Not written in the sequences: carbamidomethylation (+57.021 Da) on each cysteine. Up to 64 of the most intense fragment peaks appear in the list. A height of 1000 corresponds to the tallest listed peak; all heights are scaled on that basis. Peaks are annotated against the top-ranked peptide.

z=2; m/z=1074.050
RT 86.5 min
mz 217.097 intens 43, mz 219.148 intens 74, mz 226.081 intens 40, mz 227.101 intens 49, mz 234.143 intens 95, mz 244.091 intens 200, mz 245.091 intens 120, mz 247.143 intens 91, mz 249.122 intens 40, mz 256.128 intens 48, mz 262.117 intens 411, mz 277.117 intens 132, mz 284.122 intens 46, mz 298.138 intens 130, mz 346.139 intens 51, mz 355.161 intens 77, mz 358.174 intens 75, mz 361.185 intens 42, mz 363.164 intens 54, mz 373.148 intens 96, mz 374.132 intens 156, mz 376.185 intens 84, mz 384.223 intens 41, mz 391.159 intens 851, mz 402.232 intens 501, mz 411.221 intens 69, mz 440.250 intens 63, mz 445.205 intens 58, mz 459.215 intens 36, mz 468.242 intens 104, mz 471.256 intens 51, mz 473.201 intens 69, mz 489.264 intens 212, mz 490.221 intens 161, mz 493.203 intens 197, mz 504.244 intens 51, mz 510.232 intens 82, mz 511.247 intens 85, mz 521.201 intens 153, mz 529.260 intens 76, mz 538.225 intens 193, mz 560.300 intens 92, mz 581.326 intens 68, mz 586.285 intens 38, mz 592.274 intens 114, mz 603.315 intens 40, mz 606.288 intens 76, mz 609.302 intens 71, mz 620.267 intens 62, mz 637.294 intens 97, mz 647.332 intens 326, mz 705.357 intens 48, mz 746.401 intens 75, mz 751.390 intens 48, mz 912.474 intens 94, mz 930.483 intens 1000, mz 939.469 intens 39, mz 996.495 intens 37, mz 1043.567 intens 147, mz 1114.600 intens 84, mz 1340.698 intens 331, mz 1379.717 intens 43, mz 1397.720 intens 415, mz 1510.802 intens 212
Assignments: 219.148 int(FV-CO) | 226.081 int(NE-H2O) | 227.101 int(PE) | 234.143 y2 | 244.091 int(NE) | 245.091 b2-NH3 | 247.143 int(FV) | 249.122 int(EF-CO) | 256.128 int(ASP) | 262.117 b2 | 277.117 int(EF) | 284.122 int(GPE) | 298.138 int(PEA) | 355.161 int(GPEA) | 358.174 int(EFV-H2O) | 363.164 a3 | 373.148 b3-H2O | 374.132 b3-NH3 | 376.185 int(EFV) | 384.223 y4-H2O | 391.159 b3 | 402.232 y4 | 411.221 int(PEAL) | 471.256 y5-H2O | 489.264 y5 | 510.232 a4 | 521.201 b4-NH3 | 529.260 int(PSVSAS) | 538.225 b4 | 560.300 y6 | 609.302 a5 | 620.267 b5-NH3 | 637.294 b5 | 647.332 y7 | 746.401 y8 | 912.474 y10-H2O | 930.483 y10 | 1043.567 y11 | 1114.600 y12 | 1340.698 y14 | 1379.717 y15-H2O | 1397.720 y15 | 1510.802 y16
Interpretation: FNEFVLGPEALPSVSASPASK (0.99)
Modifications: none; Monoisotopic mass: 2146.0946 Da; Bonds covered: 15 of 20; Order not fixed by the main ion series: F1-N2, P8-E9, P12-S13, P18-A19, S20-K21

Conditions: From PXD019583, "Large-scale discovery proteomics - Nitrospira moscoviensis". The analysed material came from Nitrospira moscoviensis. Conditions of this sample: run type: fraction series; strain: M-1; genome: NZ_CP011801.1; material: cells; medium: NOB mineral salts medium with nitrite; setting: membrane bioreactor, steady state; extract: soluble protein fraction, high pH reversed-phase fractionated; fraction: high pH fraction 6. Protease: trypsin. The peptides were measured on Q Exactive.